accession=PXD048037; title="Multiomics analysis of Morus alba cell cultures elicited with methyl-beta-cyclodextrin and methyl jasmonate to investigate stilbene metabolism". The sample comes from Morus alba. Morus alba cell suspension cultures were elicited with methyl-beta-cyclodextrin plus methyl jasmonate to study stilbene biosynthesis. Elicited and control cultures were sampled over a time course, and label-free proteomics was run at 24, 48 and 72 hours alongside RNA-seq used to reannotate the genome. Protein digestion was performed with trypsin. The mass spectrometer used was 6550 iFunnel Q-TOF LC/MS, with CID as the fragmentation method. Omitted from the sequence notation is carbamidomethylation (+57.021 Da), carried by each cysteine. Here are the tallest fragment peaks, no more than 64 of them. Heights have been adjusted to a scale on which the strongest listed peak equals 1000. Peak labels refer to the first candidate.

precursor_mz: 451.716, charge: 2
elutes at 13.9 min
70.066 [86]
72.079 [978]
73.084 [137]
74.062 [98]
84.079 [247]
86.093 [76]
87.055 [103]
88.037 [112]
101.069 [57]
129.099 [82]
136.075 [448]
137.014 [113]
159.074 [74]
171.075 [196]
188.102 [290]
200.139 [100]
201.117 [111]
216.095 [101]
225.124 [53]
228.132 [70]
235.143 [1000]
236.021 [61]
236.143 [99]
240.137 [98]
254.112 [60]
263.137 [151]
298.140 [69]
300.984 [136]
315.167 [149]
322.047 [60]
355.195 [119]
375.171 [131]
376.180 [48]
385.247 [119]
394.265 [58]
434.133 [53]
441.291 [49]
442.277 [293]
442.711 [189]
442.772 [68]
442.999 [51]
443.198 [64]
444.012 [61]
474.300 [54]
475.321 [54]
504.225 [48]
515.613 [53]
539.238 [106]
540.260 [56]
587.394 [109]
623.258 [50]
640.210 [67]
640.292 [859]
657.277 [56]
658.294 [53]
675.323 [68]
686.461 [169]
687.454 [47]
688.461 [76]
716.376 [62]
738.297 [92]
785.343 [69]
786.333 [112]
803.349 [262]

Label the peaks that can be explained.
[(376.180, "y3 +NDK"), (539.238, "y4 +Y"), (640.292, "y5 +T"), (803.349, "y6 +Y"), (263.137, "b2 +VY"), (623.258, "y5-NH3"), (785.343, "y6-H2O"), (786.333, "y6-NH3"), (738.297, "b6-H2O"), (235.143, "a2"), (442.711, "parent-H2O^2"), (443.198, "parent-NH3^2"), (72.079, "immonium V"), (84.079, "immonium K-NH3"), (87.055, "immonium N"), (88.037, "immonium D"), (136.075, "immonium Y"), (73.084, "immonium V M+1")]

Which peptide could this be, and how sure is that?
VYTYNDK
Match confidence: 95%
Not ruled out: none close